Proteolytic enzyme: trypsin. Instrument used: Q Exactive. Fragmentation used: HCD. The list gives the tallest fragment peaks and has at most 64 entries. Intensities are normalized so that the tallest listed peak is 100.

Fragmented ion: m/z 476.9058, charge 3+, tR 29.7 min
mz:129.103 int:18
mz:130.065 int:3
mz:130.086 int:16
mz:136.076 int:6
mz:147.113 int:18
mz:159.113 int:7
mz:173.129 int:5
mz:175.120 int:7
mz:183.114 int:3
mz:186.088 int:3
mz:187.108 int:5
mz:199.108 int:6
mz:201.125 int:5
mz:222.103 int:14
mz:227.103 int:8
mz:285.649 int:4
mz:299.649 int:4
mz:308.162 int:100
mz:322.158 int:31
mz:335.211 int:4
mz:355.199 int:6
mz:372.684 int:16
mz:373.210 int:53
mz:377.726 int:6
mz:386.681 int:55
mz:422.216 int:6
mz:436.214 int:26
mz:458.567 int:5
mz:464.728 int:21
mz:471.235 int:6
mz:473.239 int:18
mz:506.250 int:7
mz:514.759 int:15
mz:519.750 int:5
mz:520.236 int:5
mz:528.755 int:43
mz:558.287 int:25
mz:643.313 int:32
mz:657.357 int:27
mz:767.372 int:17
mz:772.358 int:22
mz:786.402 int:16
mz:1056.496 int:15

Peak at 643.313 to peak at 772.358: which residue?
Peak-to-peak difference 129.045; matches glutamate (E), residue mass 129.043.

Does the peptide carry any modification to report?
No reportable modification.

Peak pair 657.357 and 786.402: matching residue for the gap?
Gap: 129.045 | Match: glutamate (E) | Residue mass: 129.043

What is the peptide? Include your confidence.
* RYWHEVGQPEK	0.99

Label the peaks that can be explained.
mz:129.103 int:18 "y1-18"
mz:130.065 int:3 "n/a"
mz:130.086 int:16 "y1-17"
mz:136.076 int:6 "immonium Y"
mz:147.113 int:18 "y1"
mz:159.113 int:7 "n/a"
mz:173.129 int:5 "n/a"
mz:175.120 int:7 "n/a"
mz:183.114 int:3 "n/a"
mz:186.088 int:3 "int GQ"
mz:187.108 int:5 "y3^2+"
mz:199.108 int:6 "int PE-28"
mz:201.125 int:5 "n/a"
mz:222.103 int:14 "n/a"
mz:227.103 int:8 "int PE"
mz:285.649 int:4 "n/a"
mz:299.649 int:4 "n/a"
mz:308.162 int:100 "n/a"
mz:322.158 int:31 "b4^2+"
mz:335.211 int:4 "n/a"
mz:355.199 int:6 "y3-18"
mz:372.684 int:16 "n/a"
mz:373.210 int:53 "y3"
mz:377.726 int:6 "n/a"
mz:386.681 int:55 "b5^2+"
mz:422.216 int:6 "n/a"
mz:436.214 int:26 "b6^2+"
mz:458.567 int:5 "n/a"
mz:464.728 int:21 "b7^2+"
mz:471.235 int:6 "precursor-17^3+"
mz:473.239 int:18 "n/a"
mz:506.250 int:7 "b3"
mz:514.759 int:15 "n/a"
mz:519.750 int:5 "b8-18^2+"
mz:520.236 int:5 "b8-17^2+"
mz:528.755 int:43 "b8^2+"
mz:558.287 int:25 "y5"
mz:643.313 int:32 "b4"
mz:657.357 int:27 "y6"
mz:767.372 int:17 "n/a"
mz:772.358 int:22 "b5"
mz:786.402 int:16 "y7"
mz:1056.496 int:15 "b8"

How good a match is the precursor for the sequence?
Theory gives m/z 476.9055; the error is then +0.7 ppm.

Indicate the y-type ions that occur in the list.
y1, y3, y5, y6 and y7.

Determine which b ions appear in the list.
b3, b4, b5, b6, b7 and b8.